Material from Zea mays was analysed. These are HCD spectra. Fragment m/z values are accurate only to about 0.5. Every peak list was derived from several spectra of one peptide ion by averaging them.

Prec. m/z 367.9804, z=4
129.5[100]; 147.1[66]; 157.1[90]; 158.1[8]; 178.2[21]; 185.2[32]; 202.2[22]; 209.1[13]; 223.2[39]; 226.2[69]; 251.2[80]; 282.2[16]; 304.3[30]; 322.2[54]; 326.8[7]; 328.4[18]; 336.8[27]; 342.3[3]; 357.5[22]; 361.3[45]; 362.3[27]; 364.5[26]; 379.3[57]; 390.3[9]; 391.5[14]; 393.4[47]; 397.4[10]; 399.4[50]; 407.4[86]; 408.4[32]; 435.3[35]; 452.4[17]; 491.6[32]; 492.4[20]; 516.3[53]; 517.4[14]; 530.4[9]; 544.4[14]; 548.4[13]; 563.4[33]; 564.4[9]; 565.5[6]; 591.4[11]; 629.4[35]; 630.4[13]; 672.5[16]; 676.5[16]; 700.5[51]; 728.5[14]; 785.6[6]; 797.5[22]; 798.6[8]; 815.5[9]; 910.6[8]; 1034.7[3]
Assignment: LAIHLQHLVSLPK - 99%
Mods: none | Molecular formula: C69H117N19O16 | Calculated monoisotopic mass: 1467.8926 Da | Residues the ladder does not order: L1-A2, L8-S10, L11-P12
Interpreted peaks: 147.1 -> y1; 157.1 -> a2; 185.2 -> b2; 226.2 -> y2-H2O; 357.5 -> y3; 391.5 -> y10(3+); 397.4 -> y7(2+); 407.4 -> b7(2+); 435.3 -> b4; 452.4 -> y8-H2O(2+); 530.4 -> b5-H2O; 548.4 -> b5; 676.5 -> b6; 1034.7 -> y9